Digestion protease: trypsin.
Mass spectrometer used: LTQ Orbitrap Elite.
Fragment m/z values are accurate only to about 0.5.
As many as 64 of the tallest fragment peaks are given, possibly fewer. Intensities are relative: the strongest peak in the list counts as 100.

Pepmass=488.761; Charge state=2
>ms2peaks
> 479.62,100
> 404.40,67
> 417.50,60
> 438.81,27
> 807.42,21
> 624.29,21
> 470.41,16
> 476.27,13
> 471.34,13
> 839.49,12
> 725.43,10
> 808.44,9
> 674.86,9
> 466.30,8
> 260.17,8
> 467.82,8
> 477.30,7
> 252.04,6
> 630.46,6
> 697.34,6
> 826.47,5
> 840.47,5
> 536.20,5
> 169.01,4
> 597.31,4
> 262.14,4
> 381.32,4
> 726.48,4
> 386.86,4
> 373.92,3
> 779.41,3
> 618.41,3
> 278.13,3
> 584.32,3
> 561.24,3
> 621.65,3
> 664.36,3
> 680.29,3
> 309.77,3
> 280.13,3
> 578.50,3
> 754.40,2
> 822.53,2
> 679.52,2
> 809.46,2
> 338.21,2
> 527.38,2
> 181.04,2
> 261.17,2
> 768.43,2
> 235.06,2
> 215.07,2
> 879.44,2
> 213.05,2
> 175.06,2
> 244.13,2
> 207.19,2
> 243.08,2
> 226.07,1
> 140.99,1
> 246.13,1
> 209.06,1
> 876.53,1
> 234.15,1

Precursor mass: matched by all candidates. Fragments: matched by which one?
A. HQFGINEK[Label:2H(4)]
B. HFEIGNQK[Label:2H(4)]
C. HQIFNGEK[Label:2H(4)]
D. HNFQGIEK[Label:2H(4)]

Answer: D
Matched b and y ions per candidate: 5 for A, 5 for B, 5 for C and 10 for D.

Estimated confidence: confident
Ions assigned: 280.13 y2; 578.50 y5; 725.43 y6; 839.49 y7; 252.04 b2; 527.38 b4; 584.32 b5; 697.34 b6; 826.47 b7; 262.14 y2-H2O; 561.24 y5-NH3; 822.53 y7-NH3; 381.32 b3-H2O; 680.29 b6-NH3; 479.62 parent-H2O++; 726.48 y6 13C; 840.47 y7 13C